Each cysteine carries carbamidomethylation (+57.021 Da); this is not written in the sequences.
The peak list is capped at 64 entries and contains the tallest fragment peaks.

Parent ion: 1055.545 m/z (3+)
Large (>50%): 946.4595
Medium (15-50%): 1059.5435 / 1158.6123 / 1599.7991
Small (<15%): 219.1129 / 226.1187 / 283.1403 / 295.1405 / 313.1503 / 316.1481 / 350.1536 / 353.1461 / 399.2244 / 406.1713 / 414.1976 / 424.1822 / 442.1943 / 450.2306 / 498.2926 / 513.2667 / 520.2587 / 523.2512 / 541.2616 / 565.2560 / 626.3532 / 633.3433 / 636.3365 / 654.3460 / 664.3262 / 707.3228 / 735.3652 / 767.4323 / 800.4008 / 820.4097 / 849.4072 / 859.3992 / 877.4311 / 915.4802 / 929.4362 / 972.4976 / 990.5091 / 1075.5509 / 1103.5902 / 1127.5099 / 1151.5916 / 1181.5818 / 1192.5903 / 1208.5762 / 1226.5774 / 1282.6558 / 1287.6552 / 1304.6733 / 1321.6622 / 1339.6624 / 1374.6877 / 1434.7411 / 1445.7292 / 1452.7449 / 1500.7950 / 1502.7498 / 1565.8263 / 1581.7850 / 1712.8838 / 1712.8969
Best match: FAMLGLTYDDVLLLPGASEVLPNAVDTSSR - 99%
Mods: none
Calculated mass: 3163.6111 Da
Bond coverage: 21 of 29
Taxon: Streptomyces rimosus
Order not fixed by the main ion series: F1-A2, L4-G5, T7-D10, T27-R30
Interpreted peaks: b2 219.1129, PGA internal 226.1187, PNA internal 283.1403, PGAS internal 313.1503, SEV internal 316.1481, b3 350.1536, PGASE internal 442.1943, y4 450.2306, b5 520.2587, PGASEV internal 541.2616, y5 565.2560, b6 633.3433, y6 664.3262, y7 735.3652, y16^2+ 800.4008, y8 849.4072, y9-NH3 929.4362, y9 946.4595, y10 1059.5435, b10 1127.5099, y11 1158.6123, b11-H2O 1208.5762, b11 1226.5774, y12 1287.6552, b12-H2O 1321.6622, b12 1339.6624, y13 1374.6877, b13-H2O 1434.7411, y14 1445.7292, b13 1452.7449, y15 1502.7498, b14 1565.8263, y16-H2O 1581.7850, y16 1599.7991, y17 1712.8838

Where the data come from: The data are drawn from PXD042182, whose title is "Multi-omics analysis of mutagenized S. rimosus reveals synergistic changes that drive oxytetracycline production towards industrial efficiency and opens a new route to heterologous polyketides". The sample comes from Streptomyces rimosus subsp. rimosus. The sample: material: cells. The peptides come from proteins digested with trypsin. The measurements were made on Q Exactive HF. These are deconvoluted peaks, so an ion of higher charge, the precursor included, can appear at its 1+ m/z.